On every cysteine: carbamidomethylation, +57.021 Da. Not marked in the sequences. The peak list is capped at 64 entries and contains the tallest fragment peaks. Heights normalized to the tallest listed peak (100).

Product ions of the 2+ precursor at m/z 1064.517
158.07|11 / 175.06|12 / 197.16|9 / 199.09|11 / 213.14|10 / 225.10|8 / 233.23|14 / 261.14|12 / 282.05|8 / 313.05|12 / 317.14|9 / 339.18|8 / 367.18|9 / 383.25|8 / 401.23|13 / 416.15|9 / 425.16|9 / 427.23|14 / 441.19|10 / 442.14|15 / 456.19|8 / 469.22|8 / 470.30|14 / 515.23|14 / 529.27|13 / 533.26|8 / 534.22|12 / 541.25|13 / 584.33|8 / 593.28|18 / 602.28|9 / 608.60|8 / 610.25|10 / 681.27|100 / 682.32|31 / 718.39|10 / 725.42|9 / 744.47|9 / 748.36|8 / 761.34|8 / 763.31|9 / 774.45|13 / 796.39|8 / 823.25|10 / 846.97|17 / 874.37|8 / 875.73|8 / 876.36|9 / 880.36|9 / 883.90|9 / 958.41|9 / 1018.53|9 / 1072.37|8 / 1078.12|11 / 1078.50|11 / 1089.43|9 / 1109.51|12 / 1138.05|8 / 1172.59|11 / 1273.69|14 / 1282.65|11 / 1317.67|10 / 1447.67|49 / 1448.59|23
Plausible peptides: {"LVTRPNNNFFEDPFFDR": 0.99}
PTMs: none
Cleavages seen: 8 of 16
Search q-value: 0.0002
From protein: Peptidase S1 and S6, chymotrypsin/Hap (Tery_3517, Q10YR7)
Neutral mass: 2127.019 Da
Stretches of unproven order: L1-V2, T3-R4, P5-N8, F10-E11, F14-D16
Ions assigned: 175.06 y(1) | 584.33 y(4) | 681.27 y(5) | 796.39 y(6) | 1072.37 y(8) | 610.25 y(9)++ | 958.41 y(15)++ | 213.14 b(2) | 470.30 b(4) | 158.07 y(1)-NH3 | 1447.67 y(11) or b(12) | 682.32 y(5) 13C

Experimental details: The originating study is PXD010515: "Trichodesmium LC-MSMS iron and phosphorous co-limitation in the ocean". Biological source: Trichodesmium erythraeum IMS101. Recorded for this sample: strain: IMS101. The proteins underwent trypsin digestion. Measured on Orbitrap Fusion. Fragment tolerance: 0.5 m/z.